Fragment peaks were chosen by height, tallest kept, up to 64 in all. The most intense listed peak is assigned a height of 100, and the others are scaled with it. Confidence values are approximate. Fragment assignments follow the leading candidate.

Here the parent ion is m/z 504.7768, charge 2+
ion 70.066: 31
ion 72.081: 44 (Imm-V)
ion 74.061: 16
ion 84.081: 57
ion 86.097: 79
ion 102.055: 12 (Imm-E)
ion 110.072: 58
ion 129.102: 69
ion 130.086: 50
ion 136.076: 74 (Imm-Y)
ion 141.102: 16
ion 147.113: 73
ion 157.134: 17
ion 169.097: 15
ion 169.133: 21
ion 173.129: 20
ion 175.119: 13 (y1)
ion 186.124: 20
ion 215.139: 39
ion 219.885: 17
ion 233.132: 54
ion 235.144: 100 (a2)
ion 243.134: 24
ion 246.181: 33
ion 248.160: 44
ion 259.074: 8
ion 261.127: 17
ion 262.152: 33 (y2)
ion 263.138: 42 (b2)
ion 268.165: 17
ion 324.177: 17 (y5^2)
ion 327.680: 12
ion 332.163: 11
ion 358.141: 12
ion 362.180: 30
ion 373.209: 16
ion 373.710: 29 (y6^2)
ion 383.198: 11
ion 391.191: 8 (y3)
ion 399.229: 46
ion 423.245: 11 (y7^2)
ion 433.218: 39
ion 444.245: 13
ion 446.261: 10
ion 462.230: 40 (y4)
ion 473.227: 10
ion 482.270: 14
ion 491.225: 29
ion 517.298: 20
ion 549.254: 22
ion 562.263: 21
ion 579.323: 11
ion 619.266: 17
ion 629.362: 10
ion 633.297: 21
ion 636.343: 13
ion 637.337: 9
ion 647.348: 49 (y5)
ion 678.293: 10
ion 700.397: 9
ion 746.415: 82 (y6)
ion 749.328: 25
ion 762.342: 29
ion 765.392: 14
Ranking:
1) YVVK[Carbamidomethyl]AESR | 90%
PTMs: carbamidomethylation on K4; Monoisotopic mass: 1007.5400 Da; Matched intensity: 30%; Bonds covered: 7 of 7; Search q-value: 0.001; From protein: Stretchin-Mlck, isoform R (Strn-Mlck, A1ZA73); Protein positions: 1139-1146; Taxon: Drosophila melanogaster; Order taken from the database: none

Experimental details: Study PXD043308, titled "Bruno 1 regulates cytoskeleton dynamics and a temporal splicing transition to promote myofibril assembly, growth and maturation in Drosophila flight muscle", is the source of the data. Derived from Drosophila melanogaster. Recorded for this sample: material: flight muscle. Protein digestion was performed with trypsin. Recorded with HCD fragmentation (instrument: Q Exactive HF).